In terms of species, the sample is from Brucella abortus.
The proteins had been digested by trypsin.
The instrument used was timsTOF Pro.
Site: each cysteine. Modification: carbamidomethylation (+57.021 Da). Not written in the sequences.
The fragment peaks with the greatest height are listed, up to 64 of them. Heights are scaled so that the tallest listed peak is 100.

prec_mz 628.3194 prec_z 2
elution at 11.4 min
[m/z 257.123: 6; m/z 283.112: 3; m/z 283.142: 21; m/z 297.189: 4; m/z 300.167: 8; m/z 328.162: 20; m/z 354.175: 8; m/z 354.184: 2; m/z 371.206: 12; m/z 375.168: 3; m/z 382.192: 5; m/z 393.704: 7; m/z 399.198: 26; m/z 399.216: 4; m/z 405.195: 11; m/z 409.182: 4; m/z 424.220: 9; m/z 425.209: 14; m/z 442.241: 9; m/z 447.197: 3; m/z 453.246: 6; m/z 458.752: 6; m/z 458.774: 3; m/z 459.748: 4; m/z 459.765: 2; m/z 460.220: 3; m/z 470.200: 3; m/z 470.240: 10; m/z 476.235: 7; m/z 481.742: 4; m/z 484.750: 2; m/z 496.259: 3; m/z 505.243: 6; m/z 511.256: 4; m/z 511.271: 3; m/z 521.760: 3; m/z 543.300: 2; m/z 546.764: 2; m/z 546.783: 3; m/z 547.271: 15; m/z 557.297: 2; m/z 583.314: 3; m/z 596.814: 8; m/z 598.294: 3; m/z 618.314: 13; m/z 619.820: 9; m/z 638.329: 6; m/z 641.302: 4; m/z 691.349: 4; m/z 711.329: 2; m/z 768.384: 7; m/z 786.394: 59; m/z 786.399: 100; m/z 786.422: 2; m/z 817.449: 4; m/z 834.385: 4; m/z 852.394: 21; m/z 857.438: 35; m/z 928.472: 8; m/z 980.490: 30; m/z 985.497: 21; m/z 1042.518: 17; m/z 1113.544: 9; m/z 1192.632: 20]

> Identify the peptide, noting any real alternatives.
AAAGGAAPAAAAEEK
Match confidence: confident, 99%

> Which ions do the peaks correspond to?
int(AAGG) 257.123, a(5) 300.167, b(5) 328.162, a(6) 371.206, y(8)^2+ 393.704, b(6) 399.198, y(3) 405.195, a(7) 442.241, b(7) 470.240, y(4) 476.235, y(12)^2+ 521.760, y(5) 547.271, y(6) 618.314, b(9) 638.329, b(10)-H2O 691.349, y(8)-H2O 768.384, y(8) 786.399, y(9) 857.438, y(10) 928.472, b(13) 980.490, y(11) 985.497, y(12) 1042.518, y(13) 1113.544

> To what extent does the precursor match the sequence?
theoretical_mz=628.3175; error=+3.0 ppm.